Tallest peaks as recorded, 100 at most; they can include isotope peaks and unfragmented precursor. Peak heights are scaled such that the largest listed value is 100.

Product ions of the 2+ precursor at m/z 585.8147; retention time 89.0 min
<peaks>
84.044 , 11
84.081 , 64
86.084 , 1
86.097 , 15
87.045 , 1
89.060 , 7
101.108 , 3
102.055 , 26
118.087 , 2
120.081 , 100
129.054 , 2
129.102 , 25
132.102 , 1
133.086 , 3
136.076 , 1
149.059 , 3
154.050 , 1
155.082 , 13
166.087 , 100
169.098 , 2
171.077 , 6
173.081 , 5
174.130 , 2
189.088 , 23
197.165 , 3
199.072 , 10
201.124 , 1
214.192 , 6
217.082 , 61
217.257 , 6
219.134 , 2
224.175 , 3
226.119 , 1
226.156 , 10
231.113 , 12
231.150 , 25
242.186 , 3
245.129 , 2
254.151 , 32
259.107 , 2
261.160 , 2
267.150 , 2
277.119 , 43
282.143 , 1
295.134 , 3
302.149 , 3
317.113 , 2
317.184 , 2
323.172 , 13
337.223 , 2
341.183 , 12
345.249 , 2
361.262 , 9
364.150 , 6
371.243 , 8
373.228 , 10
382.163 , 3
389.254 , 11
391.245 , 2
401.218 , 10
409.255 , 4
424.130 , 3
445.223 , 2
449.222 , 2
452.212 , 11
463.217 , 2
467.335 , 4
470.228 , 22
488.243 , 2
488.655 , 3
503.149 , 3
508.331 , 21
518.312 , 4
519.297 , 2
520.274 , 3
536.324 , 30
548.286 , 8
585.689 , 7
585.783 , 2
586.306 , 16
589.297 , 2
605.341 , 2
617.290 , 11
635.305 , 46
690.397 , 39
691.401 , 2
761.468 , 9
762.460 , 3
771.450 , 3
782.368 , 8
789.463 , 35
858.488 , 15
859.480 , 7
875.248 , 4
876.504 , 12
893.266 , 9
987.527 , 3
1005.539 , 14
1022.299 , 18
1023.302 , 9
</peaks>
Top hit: KIFFPGVSEF - confident, 99%
PTMs: none | Calculated mass: 1169.6121 Da | Bonds covered: 7 of 9 | Source protein: Cholinesterase (BCHE, P06276) | Taxon: Homo sapiens | Precursor neutral mass: 1169.615 Da
Assignments: 84.044 immonium E-H2O, 84.081 immonium K-NH3, 86.097 immonium L/I, 101.108 a1, 102.055 immonium E, 120.081 immonium F, 155.082 PG internal, 166.087 y1, 189.088 SE-CO internal, 199.072 SE-H2O internal, 214.192 a2, 217.082 SE internal, 224.175 b2-H2O, 242.186 b2, 245.129 FP internal, 254.151 PGV internal, 261.160 IF internal, 277.119 y2-H2O, 295.134 y2, 302.149 FPG internal, 341.183 PGVS internal, 361.262 a3, 364.150 y3-H2O, 371.243 b3-H2O, 382.163 y3, 389.254 b3, 401.218 FPGV internal, 449.222 FFPG internal, 463.217 y4-H2O, 470.228 PGVSE internal, 508.331 a4, 518.312 b4-H2O, 519.297 b4-NH3, 536.324 b4, 617.290 y6-H2O, 635.305 y6, 690.397 b6, 691.401 b6 M+1, 761.468 a7, 771.450 b7-H2O, 782.368 y7, 789.463 b7, 858.488 b8-H2O, 859.480 b8-NH3, 876.504 b8, 987.527 b9-H2O, 1005.539 b9

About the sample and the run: Sample origin: Homo sapiens. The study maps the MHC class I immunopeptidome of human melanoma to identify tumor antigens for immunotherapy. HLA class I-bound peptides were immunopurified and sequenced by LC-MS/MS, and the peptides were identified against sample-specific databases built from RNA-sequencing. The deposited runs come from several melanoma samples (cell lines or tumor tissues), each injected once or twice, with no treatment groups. Conditions of this sample: extract: MHC class I immunoprecipitated peptides. The peptides were analyzed without enzymatic digestion. Instrument | orbitrap.